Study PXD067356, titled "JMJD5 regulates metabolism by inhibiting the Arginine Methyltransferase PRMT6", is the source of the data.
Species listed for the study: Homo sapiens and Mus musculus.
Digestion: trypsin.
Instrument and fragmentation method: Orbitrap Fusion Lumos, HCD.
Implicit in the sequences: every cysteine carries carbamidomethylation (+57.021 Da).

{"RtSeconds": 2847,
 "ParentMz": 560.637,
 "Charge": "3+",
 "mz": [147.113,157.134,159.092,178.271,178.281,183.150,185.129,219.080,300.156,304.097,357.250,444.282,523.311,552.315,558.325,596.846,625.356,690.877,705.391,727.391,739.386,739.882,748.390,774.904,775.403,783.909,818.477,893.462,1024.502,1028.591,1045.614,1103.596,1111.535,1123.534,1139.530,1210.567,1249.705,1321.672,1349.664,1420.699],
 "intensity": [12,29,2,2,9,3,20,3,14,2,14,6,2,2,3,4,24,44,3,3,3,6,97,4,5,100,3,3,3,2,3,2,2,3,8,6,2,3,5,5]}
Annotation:
y14++ 783.909
y13++ 748.390
y12++ 690.877
a2 157.134
y11++ 625.356
b2 185.129
y3 357.250
b3 300.156
y1 147.113
y13-NH3++ 739.882
y4 444.282
y14-NH3++ 775.403
b13 1420.699
y14-H2O++ 774.904
y10++ 596.846
y13-H2O++ 739.386
y5 558.325
y9 1045.614
y6 705.391
y7 818.477
y11 1249.705
y9++ 523.311
int. DMG 304.097
y9-NH3 1028.591
Proposed sequence: IADMGFARLFNSPLK
Certainty: confident, 99%
Close rivals: none found
Mods: none; Elemental formula: C77H122N20O20S; Matched intensity: 88%; Bond coverage: 13 of 14; Precursor neutral mass: 1678.889 Da